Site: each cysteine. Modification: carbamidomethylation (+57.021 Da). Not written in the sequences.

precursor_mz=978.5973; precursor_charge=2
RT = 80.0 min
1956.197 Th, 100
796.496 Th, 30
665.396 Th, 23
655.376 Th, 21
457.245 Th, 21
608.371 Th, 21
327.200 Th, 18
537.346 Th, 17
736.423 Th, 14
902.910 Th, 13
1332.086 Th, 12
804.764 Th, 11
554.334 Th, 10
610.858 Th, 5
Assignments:
y4: 537.35
y5: 608.37
b4: 327.20
b8-H2O: 665.40
b9-H2O: 736.42
precursor: 1956.20
Top candidate: AAAIVGSLALPLLSAAVYKK
Probability: 0.60
Precursor neutral mass: 1955.180 Da

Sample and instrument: Sampled organism(s): Flavobacterium johnsoniae. The sample: medium: CYE medium. The peptides result from digestion with trypsin. Instrument used: timsTOF Pro.